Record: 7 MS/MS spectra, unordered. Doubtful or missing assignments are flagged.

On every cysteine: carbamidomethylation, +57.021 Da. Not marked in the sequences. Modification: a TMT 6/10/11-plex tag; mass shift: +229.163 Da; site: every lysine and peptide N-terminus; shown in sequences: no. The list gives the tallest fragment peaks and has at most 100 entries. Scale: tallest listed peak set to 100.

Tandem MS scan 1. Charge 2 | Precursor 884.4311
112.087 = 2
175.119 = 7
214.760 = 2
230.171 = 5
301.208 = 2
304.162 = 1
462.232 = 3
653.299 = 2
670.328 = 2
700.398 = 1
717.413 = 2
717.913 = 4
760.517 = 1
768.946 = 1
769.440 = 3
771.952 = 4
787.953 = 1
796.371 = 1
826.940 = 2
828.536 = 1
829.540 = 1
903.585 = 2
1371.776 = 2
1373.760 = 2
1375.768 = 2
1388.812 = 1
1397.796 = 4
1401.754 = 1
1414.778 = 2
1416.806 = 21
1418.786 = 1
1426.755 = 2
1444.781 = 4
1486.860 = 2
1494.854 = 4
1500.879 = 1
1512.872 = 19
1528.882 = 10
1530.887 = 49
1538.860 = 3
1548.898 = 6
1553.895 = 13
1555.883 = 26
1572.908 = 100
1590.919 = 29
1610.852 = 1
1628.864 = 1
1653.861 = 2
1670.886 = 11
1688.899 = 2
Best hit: ATKS(+79.97)GS(+79.97)RGTER (prob. 45%); alternatively AT(+79.97)KSGS(+79.97)RGTER (prob. 35%)
The doubt is over which residue is modified.
Organism: Homo sapiens
Observed mass: 1766.848 Da
Fragment matches, assuming the first: R-NH3 immonium at 112.09, y1 at 175.12, tag ion at 230.17, b1 at 301.21, y2 at 304.16, y4 at 462.23, b4-H3PO4 at 828.54, b4-H3PO4 isotope at 829.54

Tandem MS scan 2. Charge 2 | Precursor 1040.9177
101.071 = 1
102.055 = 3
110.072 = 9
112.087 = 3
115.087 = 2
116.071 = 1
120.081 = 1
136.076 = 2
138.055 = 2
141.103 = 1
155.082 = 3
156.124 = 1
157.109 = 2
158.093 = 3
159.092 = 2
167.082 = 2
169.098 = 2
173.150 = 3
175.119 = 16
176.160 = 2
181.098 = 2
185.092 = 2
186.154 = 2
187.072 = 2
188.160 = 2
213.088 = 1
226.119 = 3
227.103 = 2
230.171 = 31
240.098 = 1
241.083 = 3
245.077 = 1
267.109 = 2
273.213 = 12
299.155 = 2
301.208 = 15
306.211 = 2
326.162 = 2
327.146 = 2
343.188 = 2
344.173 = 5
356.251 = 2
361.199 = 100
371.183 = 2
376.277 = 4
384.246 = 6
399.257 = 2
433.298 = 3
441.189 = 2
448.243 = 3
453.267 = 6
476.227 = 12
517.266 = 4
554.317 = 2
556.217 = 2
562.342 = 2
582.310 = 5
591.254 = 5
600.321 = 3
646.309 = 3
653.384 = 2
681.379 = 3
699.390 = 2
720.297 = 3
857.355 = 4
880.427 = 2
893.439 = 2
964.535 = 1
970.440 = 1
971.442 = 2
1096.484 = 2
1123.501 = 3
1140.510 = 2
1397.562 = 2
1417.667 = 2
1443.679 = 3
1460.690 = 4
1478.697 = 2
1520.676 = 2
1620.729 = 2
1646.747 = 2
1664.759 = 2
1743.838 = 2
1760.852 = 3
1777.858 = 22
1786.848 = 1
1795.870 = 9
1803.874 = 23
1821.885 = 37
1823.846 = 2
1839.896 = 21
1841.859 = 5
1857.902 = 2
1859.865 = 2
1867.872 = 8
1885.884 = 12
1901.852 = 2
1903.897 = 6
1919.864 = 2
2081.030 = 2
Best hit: AM(+15.99)S(+79.97)EVT(+79.97)SLHEDDWR (prob. 60%); alternatively AM(+15.99)S(+79.97)EVTS(+79.97)LHEDDWR (prob. 40%)
The doubt is over which residue is modified.
Organism: Homo sapiens
Observed mass: 2079.821 Da
Fragment matches, assuming the first: E immonium at 102.06, H immonium at 110.07, R-NH3 immonium at 112.09, y1-H2O at 157.11, y1-NH3 at 158.09, W immonium at 159.09, y1 at 175.12, tag ion at 230.17, a1 at 273.21, b1 at 301.21, y2-H2O at 343.19, y2-NH3 at 344.17, y2 at 361.20, b2-CH4SO at 384.25, b2 at 448.24, y3 at 476.23, b3-H3PO4 at 517.27, y4 at 591.25, b4-H3PO4 at 646.31, y5 at 720.30, y6 at 857.36, y7 at 970.44, y9-H3PO4 at 1140.51

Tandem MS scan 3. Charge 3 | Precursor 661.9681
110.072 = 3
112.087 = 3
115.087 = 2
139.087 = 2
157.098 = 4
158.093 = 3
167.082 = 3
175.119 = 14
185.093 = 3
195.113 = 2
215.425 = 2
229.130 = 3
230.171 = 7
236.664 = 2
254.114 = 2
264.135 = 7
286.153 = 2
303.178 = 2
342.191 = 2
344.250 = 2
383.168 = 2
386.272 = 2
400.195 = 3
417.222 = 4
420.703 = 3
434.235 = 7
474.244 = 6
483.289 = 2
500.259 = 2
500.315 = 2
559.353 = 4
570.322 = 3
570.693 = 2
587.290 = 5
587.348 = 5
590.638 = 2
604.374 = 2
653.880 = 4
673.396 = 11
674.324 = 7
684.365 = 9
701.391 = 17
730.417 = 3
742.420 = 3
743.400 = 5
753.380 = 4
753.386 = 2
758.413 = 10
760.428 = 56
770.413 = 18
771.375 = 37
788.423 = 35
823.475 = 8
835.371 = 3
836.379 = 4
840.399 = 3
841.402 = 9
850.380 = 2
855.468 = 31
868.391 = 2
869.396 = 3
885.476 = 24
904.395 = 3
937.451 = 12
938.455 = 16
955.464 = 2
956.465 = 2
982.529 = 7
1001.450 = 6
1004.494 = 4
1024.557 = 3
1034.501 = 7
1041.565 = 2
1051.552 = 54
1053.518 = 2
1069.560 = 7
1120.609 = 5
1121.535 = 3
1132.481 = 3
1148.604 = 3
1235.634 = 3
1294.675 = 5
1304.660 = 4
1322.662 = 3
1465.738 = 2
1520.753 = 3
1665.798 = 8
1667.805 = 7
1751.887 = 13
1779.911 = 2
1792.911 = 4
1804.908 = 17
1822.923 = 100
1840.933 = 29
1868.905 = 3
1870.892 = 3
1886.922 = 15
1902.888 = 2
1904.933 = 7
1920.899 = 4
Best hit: RNSNSPPS(+79.97)PSSM(+15.99)NQR (prob. 60%); alternatively RNSNSPPSPS(+79.97)SM(+15.99)NQR (prob. 25%); alternatively RNSNSPPSPSS(+79.97)M(+15.99)NQR (prob. 10%)
The doubt is over which residue is modified.
Organism: Homo sapiens
Observed mass: 1982.882 Da
Fragment matches, assuming the first: R-NH3 immonium at 112.09, y1-NH3 at 158.09, y1 at 175.12, tag ion at 230.17, y2-NH3 at 286.15, y2 at 303.18, b4-H2O^2 at 342.19, b1 at 386.27, y3-NH3 at 400.20, y3 at 417.22, b6-H2O^2 at 434.24, b2-NH3 at 483.29, y4-CH4SO at 500.26, b2 at 500.32, a3 at 559.35, b3-NH3 at 570.32, y5-CH4SO at 587.29, b3 at 587.35, a4 at 673.40, y6-CH4SO at 674.32, b4-NH3 at 684.37, b4 at 701.39, a5 at 760.43, b5-H2O at 770.41, y7-CH4SO at 771.38, b5 at 788.42, y7 at 835.37, b6 at 885.48, y8-H3PO4 at 904.40, b7 at 982.53, y9-H3PO4 at 1001.45, b8-H3PO4 at 1051.55, y10-CH4SO at 1132.48, b9-H3PO4 at 1148.60, b10-H3PO4 at 1235.63, b11-H3PO4 at 1322.66

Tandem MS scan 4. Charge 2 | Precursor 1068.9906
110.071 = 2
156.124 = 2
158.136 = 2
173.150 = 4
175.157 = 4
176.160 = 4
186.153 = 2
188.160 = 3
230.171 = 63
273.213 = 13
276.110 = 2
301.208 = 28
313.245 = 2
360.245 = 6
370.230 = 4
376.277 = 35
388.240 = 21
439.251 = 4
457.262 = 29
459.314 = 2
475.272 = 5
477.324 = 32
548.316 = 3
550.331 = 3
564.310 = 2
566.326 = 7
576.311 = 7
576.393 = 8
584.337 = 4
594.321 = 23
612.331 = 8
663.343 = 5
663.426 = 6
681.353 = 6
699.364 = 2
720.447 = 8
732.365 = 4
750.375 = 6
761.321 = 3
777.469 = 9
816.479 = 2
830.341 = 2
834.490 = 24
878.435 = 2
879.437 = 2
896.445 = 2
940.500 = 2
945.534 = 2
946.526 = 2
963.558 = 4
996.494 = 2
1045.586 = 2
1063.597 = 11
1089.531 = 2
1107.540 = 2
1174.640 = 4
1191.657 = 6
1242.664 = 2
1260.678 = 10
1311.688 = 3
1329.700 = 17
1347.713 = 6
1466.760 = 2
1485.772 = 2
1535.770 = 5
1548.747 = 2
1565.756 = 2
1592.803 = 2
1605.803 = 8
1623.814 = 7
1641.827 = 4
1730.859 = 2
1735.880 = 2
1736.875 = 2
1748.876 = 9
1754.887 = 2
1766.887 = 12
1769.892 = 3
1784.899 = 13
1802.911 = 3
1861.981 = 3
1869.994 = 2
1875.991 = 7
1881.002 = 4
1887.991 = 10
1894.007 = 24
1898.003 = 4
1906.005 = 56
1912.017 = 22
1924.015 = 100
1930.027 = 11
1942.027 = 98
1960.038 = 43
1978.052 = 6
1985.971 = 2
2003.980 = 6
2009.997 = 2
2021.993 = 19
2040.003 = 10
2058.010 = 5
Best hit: ASSHS(+79.97)S(+79.97)QTQGGGSVTK (prob. 80%); alternatively ASS(+79.97)HSS(+79.97)QTQGGGSVTK (prob. 15%)
The doubt is over which residue is modified.
Organism: Homo sapiens
Observed mass: 2135.967 Da
Fragment matches, assuming the first: H immonium at 110.07, tag ion at 230.17, a1 at 273.21, b1 at 301.21, a2 at 360.25, b2-H2O at 370.23, y1 at 376.28, b2 at 388.24, b3-H2O at 457.26, y2-H2O at 459.31, b3 at 475.27, y2 at 477.32, y3 at 576.39, a4 at 584.34, b4-H2O at 594.32, b4 at 612.33, y4 at 663.43, b5-H3PO4 at 681.35, y5 at 720.45, b5-H2O at 761.32, y6 at 777.47, y7-H2O at 816.48, y7 at 834.49, y9-H2O at 1045.59, y9 at 1063.60, y10 at 1191.66, y11-H3PO4 at 1260.68

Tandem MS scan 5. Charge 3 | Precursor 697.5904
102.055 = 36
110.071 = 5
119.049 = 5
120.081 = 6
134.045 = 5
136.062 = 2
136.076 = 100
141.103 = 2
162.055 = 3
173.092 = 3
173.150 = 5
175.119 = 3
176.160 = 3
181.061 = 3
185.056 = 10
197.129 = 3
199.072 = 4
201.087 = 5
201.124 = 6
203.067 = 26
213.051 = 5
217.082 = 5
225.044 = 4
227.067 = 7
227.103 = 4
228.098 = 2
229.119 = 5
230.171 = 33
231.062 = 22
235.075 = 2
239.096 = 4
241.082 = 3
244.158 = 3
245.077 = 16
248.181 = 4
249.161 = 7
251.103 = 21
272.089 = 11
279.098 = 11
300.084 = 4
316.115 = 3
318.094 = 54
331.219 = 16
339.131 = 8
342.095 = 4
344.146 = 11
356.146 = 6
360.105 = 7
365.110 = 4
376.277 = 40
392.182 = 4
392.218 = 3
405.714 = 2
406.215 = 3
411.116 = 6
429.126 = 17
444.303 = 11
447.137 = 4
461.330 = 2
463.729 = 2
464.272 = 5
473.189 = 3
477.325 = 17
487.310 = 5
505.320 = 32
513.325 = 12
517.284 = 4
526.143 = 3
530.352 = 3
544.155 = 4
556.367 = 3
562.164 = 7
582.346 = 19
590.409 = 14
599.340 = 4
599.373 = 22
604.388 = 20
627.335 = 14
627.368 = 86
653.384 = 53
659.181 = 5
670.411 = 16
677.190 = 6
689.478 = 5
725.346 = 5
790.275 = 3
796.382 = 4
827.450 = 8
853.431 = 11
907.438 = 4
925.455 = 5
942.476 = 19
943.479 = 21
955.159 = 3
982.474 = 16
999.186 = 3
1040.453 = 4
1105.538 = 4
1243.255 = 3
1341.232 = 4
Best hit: TLS(+79.97)NAEDYLDDEDS(+79.97)D (prob. 99%)
PTMs: phosphorylation on S3 and phosphorylation on S14
Elemental formula: C76[13C]4H122N17[15N]O43P2
Theoretical neutral mass: 2089.7493 Da
Organism: Homo sapiens
Observed mass: 2089.749 Da
Fragment matches: E immonium at 102.06, y1 at 134.05, Y immonium at 136.08, y2-H3PO4 at 203.07, tag ion at 230.17, int. AED at 316.12, y3-H3PO4 at 318.09, b1 at 331.22, int. DDE-H2O at 342.10, int. LDD at 344.15, int. DDE at 360.11, int. DYL at 392.18, b2 at 444.30, y4-H3PO4 at 447.14, int. LDDE at 473.19, b3-H3PO4 at 513.33, y5-H3PO4 at 562.16, b4-H3PO4 at 627.37, y6-H3PO4 at 677.19, b4 at 725.35, y7-H3PO4 at 790.28, b5 at 796.38, b6-H3PO4 at 827.45, b7-H3PO4 at 942.48, b7-H3PO4 isotope at 943.48, b7 at 1040.45, b8-H3PO4 at 1105.54

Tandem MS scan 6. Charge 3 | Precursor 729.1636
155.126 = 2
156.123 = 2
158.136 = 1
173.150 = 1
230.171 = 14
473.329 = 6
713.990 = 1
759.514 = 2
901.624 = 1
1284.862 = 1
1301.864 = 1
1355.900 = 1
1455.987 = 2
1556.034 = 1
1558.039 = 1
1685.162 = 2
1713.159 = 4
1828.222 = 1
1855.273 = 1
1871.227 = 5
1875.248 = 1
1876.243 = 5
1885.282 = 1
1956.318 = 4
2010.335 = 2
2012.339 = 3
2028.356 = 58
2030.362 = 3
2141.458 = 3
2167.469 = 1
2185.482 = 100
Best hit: TAKPKAAKPK (prob. 90%)
PTMs: only the fixed ones
Elemental formula: C87[13C]20H186N19[15N]5O22
Theoretical neutral mass: 2184.4696 Da
Organism: Homo sapiens
Observed mass: 2184.469 Da
Fragment matches: tag ion at 230.17, y2 at 473.33, y7^2 at 713.99, b3 at 759.51, y4 at 901.62, b6 at 1284.86, b7 at 1355.90, a8 at 1685.16, b8 at 1713.16, y9 at 1855.27, p at 2185.48

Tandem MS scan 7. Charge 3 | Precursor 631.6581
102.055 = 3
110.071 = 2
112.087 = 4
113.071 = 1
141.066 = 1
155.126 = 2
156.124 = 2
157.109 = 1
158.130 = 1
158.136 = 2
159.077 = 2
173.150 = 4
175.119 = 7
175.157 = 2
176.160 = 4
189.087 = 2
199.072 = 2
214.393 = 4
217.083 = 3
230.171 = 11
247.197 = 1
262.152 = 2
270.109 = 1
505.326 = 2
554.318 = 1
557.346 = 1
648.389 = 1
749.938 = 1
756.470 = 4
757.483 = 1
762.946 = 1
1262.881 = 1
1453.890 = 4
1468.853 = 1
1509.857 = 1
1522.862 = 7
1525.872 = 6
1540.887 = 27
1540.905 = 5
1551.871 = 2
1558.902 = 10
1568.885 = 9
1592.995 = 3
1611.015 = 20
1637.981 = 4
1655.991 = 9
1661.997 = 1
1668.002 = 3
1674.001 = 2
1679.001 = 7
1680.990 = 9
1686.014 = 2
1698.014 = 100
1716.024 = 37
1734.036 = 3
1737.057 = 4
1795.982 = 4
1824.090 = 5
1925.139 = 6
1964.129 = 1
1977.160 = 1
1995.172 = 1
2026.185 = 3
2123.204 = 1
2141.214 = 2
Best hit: S(+79.97)KS(+79.97)SEHKSR (prob. 35%); alternatively S(+79.97)KSS(+79.97)EHKSR (prob. 30%); alternatively SKS(+79.97)S(+79.97)EHKSR (prob. 25%)
The doubt is over which residue is modified.
Organism: Homo sapiens
Observed mass: 1891.952 Da
Fragment matches, assuming the first: E immonium at 102.06, H immonium at 110.07, R-NH3 immonium at 112.09, y1-H2O at 157.11, y1 at 175.12, tag ion at 230.17, y2 at 262.15, y4 at 756.47

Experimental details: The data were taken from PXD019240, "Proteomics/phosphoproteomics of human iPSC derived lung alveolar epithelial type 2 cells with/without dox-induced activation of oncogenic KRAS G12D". The material is from Homo sapiens. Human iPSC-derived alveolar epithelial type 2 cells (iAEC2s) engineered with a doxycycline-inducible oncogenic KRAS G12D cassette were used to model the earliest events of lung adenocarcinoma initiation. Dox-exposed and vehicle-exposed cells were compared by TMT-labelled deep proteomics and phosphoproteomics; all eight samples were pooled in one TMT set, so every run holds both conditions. Protease used: trypsin. The instrument was Q Exactive HF-X. Note that fragments of known charge are reported as if singly charged.